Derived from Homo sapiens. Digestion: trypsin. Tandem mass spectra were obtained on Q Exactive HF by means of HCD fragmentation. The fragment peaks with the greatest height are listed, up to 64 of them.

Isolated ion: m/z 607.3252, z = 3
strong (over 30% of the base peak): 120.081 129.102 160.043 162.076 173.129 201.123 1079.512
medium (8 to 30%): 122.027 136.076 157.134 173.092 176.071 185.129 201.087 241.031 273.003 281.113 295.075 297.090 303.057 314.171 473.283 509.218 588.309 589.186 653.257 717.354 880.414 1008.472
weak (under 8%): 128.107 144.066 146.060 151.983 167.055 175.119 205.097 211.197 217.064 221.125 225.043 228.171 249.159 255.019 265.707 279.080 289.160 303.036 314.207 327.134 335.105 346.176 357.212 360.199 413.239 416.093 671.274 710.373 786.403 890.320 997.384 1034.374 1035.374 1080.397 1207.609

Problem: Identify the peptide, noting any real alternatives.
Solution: SIIAEVKAQYEDIANR, probability 0.99

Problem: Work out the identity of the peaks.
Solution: a2 = 173.129; b2 = 201.123; y9 = 1079.512; Imm-Y = 136.076; y8 = 1008.472; y7 = 880.414; internal IAE = 314.171; y4 = 473.283; y6 = 717.354; y5 = 588.309; y1 = 175.119; y3 = 360.199; b3 = 314.207; y10 = 1207.609; y2 = 289.160; internal IAEV = 413.239; internal EVK = 357.212

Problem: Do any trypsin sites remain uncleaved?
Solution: 1, on the C-terminal side of K7.